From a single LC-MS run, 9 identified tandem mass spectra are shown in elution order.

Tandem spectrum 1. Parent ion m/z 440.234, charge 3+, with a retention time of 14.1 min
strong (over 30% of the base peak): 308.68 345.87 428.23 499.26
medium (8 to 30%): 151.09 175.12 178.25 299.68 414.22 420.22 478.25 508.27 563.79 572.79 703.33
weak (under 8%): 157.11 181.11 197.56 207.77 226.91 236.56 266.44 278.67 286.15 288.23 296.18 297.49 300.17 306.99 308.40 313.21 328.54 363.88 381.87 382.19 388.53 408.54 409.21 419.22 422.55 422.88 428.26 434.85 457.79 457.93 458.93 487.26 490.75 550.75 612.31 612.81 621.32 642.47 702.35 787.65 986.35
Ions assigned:
157.11 y_1-18
175.12 y_1
286.15 y_2-18
299.68 y_4-18^2+
300.17 y_4-17^2+
308.68 y_4^2+
499.26 b_7-18^2+
508.27 b_7^2+
563.79 b_8-18^2+
572.79 b_8^2+
703.33 b_5
Peptide call: RFFHDRRER
Estimated confidence: 0.85
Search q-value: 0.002 | From protein: Germinal-center associated nuclear protein (MCM3AP, O60318) | Species: Homo sapiens | Neutral mass: 1317.680 Da

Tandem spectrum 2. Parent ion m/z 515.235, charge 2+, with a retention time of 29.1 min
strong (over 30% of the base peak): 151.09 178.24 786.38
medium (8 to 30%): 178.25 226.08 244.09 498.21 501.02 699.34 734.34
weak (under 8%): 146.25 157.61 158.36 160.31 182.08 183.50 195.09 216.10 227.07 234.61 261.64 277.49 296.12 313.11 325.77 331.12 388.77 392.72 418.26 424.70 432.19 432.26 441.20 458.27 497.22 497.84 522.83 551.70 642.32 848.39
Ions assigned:
182.08 y_1
216.10 a_2
226.08 b_2-18
227.07 b_2-17
244.09 b_2
296.12 y_2
313.11 b_3-18
331.12 b_3
424.70 b_8^2+
642.32 y_5
699.34 y_6
734.34 b_7
786.38 y_7
848.39 b_8
Peptide call: NESGKAFNY
Estimated confidence: 0.99
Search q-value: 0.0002 | Neutral mass: 1028.455 Da

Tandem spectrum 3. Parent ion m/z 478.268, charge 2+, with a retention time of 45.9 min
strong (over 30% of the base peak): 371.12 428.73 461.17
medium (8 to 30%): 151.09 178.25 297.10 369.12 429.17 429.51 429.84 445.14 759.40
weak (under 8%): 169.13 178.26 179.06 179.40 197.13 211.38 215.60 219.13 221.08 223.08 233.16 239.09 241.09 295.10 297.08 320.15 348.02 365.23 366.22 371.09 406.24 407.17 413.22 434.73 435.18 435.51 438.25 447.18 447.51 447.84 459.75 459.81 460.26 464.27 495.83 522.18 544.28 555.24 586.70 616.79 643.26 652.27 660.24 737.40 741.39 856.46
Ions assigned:
169.13 a_2
197.13 b_2
219.13 y_2
428.73 y_8^2+
544.28 y_5
737.40 b_7
741.39 y_7-18
759.40 y_7
856.46 y_8
Peptide call: VPSKPPMSL
Estimated confidence: 0.99
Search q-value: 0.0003 | From protein: Ankyrin repeat domain-containing protein 40 (ANKRD40, Q6AI12) | Species: Homo sapiens | Neutral mass: 954.521 Da

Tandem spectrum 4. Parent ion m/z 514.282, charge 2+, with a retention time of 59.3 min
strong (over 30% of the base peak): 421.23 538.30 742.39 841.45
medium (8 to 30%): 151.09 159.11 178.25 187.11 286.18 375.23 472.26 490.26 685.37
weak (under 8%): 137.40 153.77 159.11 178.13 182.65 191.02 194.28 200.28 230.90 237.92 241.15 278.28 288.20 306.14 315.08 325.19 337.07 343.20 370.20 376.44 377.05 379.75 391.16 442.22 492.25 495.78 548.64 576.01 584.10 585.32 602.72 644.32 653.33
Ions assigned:
159.11 a_2
187.11 b_2
286.18 b_3
288.20 y_2
325.19 b_4-18
343.20 b_4
375.23 y_3
421.23 y_7^2+
472.26 b_5-18
490.26 b_5
538.30 y_4
653.33 b_6
685.37 y_5
742.39 y_6
841.45 y_7
Peptide call: SVVGFYSLR
Estimated confidence: 0.99
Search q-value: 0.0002 | From protein: Limb region 1 protein homolog (LMBR1, Q8WVP7) | Species: Homo sapiens | Neutral mass: 1026.549 Da

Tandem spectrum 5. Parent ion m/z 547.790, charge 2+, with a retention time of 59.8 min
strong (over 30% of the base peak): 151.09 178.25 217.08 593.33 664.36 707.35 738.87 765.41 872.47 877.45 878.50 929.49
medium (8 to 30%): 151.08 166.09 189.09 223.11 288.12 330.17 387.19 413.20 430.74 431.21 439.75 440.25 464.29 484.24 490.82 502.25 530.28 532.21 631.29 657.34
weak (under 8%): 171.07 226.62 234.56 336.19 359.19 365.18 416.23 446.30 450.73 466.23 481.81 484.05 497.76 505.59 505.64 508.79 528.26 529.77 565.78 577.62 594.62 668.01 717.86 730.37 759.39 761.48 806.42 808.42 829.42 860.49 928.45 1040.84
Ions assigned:
166.09 y_1
189.09 a_2
217.08 b_2
223.11 y_2
330.17 b_3
336.19 y_3
413.20 b_4-18
430.74 y_8-18^2+
431.21 b_4
439.75 y_8^2+
464.29 y_4
484.24 b_5-18
502.25 b_5
593.33 y_5
631.29 b_6
664.36 y_6
759.39 b_7
765.41 y_7
860.49 y_8-18
872.47 b_8
878.50 y_8
929.49 b_9
Peptide call: SELTAEKLGF
Estimated confidence: 0.99
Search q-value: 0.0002 | From protein: T-complex protein 1 subunit epsilon (CCT5, P48643) | Species: Homo sapiens | Neutral mass: 1093.565 Da

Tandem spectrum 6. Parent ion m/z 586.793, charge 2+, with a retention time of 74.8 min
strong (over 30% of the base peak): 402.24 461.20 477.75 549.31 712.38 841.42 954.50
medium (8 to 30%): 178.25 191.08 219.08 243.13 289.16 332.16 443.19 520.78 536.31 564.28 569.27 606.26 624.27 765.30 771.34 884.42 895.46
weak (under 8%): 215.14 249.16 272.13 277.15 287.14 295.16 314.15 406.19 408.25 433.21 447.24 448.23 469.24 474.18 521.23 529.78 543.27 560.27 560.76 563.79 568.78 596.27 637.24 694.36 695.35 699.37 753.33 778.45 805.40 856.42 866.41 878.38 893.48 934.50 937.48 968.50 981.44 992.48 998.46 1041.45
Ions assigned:
191.08 a_2
215.14 internal-LE-28
219.08 b_2
243.13 internal-LE
272.13 y_2-17
289.16 y_2
314.15 b_3-18
332.16 b_3
402.24 y_3
406.19 internal-LEY
433.21 a_4
443.19 b_4-18
461.20 b_4
469.24 y_7-17^2+
477.75 y_7^2+
543.27 y_8^2+
549.31 y_4
596.27 a_5
606.26 b_5-18
624.27 b_5
695.35 y_5-17
712.38 y_5
753.33 b_6-18
771.34 b_6
841.42 y_6
856.42 a_7
866.41 b_7-18
884.42 b_7
937.48 y_7-17
954.50 y_7
981.44 b_8-17
998.46 b_8
Peptide call: SMLEYFINR
Estimated confidence: 0.99
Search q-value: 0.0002 | From protein: Fatty acyl-CoA reductase 2 (FAR2, Q96K12) | Species: Homo sapiens | Neutral mass: 1171.571 Da

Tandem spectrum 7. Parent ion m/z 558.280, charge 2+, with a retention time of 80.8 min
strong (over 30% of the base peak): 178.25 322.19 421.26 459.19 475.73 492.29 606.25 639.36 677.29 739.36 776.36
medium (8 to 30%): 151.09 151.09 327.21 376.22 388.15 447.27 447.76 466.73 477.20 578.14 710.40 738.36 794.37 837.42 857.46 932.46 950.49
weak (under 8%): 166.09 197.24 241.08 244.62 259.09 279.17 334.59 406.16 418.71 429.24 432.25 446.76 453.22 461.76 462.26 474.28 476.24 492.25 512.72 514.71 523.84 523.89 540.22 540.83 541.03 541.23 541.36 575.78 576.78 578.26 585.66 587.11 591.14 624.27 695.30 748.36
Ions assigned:
166.09 y_1
241.08 b_2-18
259.09 b_2
322.19 y_2
327.21 internal-AVR
388.15 b_3-18
406.16 b_3
421.26 y_3
429.24 y_7^2+
459.19 b_4-18
466.73 b_8-18^2+
474.28 y_4-18
475.73 b_8^2+
477.20 b_4
492.29 y_4
606.25 b_5-18
624.27 b_5
639.36 y_5
677.29 b_6-18
695.30 b_6
710.40 y_6
776.36 b_7-18
794.37 b_7
857.46 y_7
932.46 b_8-18
Peptide call: EEFAFAVRF
Estimated confidence: 0.99
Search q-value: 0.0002 | From protein: Sesquipedalian-1 (PHETA1, Q8N4B1) | Species: Homo sapiens | Neutral mass: 1114.545 Da

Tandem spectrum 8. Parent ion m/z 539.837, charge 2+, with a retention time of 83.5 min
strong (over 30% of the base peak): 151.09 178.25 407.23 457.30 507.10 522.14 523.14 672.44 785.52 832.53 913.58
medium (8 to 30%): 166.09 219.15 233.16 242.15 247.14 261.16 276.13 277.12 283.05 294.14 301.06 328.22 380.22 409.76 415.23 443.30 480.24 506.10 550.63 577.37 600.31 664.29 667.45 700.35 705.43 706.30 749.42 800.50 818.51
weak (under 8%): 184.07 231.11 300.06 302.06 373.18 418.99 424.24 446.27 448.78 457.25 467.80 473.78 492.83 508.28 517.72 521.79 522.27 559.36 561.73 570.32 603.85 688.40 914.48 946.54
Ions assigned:
166.09 y_1
219.15 a_2
242.15 internal-IQ
247.14 b_2
276.13 y_2-18
277.12 y_2-17
294.14 y_2
407.23 y_3
446.27 b_4
448.78 b_8-17^2+
457.30 b_8^2+
559.36 b_5
672.44 b_6
785.52 b_7
832.53 y_7
913.58 b_8
Peptide call: VFAKILIQF
Estimated confidence: 0.99
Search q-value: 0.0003 | From protein: Solute carrier family 35 member B1 (SLC35B1, P78383) | Species: Homo sapiens | Neutral mass: 1077.659 Da
Probably mixed in: LFIQGKLLF (2+, m/z 539.84): b_2 261.16, y_5 577.37, y_6 705.43, b_7 800.50, y_7 818.51

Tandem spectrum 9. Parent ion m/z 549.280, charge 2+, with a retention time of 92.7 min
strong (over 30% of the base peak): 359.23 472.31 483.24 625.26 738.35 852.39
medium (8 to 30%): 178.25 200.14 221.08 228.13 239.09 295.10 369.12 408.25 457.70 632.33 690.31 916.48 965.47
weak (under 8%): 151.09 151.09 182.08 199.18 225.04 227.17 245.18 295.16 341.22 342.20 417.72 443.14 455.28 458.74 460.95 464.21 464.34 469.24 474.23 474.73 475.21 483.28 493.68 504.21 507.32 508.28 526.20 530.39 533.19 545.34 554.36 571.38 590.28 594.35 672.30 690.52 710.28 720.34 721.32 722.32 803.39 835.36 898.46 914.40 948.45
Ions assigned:
182.08 y_1
295.16 y_2
408.25 y_3
504.21 b_4
507.32 y_4
594.35 y_5
672.30 b_6-18
690.31 b_6
803.39 b_7
898.46 b_8-18
916.48 b_8
Peptide call: SEWTSVLLY
Estimated confidence: 0.90
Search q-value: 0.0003 | From protein: Anoctamin-10 (ANO10, Q9NW15) | Species: Homo sapiens | Neutral mass: 1096.545 Da
Probably mixed in: TYNM[+15.9949]VLNLL (2+, m/z 548.79): y_2 245.18, y_3 359.23, y_4 472.31, b_4 526.20, y_5 571.38, b_5 625.26, b_6 738.35, b_7 852.39, b_8 965.47

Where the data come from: The analysed material came from Homo sapiens. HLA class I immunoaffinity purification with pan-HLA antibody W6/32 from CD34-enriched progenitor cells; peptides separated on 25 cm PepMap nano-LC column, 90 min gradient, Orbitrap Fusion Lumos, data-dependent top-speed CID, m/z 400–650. The sample: material: CD34-enriched hematopoietic progenitor cells from mobilized blood; clinical group: benign (no hematological malignancy); extract: HLA class I peptides (W6/32 immunoaffinity); method: nano-LC-MS/MS, Orbitrap Fusion Lumos, CID, positive. Protease digestion: not performed. Ions fragmented via CID.